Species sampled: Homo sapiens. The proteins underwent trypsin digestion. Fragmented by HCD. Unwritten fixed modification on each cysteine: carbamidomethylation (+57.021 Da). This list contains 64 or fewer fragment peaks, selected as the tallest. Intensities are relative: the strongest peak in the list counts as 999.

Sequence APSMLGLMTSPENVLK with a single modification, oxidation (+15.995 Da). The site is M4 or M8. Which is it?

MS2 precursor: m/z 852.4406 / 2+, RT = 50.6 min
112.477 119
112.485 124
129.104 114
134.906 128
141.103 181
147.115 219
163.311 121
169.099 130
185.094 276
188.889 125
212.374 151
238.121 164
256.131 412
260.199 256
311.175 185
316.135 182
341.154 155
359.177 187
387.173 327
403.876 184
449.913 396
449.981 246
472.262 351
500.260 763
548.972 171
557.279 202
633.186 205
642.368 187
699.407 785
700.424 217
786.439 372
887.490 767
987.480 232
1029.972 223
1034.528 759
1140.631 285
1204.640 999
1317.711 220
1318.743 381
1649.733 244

Judged by b5 at 500.260, y9 at 1034.528 and y11 at 1204.640, the fit is to M8 and not to M4. So it is M8: APSMLGLM(ox)TSPENVLK.

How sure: 99%
Labelled peaks: [(129.104, "y1-H2O"), (141.103, "a2"), (147.115, "y1"), (169.099, "b2"), (185.094, "int. PS"), (238.121, "b3-H2O"), (256.131, "b3"), (260.199, "y2"), (316.135, "int. PSM"), (359.177, "a4"), (387.173, "b4"), (472.262, "a5"), (500.260, "b5"), (557.279, "b6"), (699.407, "y6"), (786.439, "y7"), (887.490, "y8"), (987.480, "b10-H2O"), (1034.528, "y9"), (1140.631, "y11-CH4SO"), (1204.640, "y11"), (1317.711, "y12")]